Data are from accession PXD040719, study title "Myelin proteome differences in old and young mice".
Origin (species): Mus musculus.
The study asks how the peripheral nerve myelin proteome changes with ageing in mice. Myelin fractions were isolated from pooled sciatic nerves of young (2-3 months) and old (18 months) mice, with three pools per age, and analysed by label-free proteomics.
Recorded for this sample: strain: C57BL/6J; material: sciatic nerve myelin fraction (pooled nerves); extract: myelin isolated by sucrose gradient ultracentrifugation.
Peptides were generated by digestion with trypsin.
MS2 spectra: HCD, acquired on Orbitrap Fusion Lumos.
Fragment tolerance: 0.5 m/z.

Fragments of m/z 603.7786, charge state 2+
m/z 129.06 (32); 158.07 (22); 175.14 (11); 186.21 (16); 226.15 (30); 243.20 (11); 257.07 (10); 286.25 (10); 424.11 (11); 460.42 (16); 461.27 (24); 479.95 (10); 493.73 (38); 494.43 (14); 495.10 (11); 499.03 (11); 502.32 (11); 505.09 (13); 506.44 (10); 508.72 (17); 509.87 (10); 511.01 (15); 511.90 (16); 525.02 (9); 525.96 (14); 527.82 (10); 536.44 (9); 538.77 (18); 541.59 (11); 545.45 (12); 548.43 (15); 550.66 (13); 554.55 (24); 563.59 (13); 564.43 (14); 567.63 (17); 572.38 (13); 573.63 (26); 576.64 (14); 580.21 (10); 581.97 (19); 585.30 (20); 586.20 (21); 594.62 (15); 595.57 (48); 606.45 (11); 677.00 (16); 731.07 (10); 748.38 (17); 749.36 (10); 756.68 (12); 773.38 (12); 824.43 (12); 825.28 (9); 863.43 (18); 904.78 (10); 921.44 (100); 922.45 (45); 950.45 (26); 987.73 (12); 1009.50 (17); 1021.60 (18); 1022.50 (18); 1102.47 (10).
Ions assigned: [(921.44, "y8"), (922.45, "y8 iso1"), (461.27, "y8 2+"), (158.07, "b1"), (773.38, "b6-NH3"), (824.43, "y7"), (175.14, "y1"), (495.10, "b4-NH3"), (286.25, "b2"), (580.21, "y5")]
Hits:
#1 [+43.0058]-NKPEDYQGGR (confidence 0.80)
Observed mass: 1205.543 Da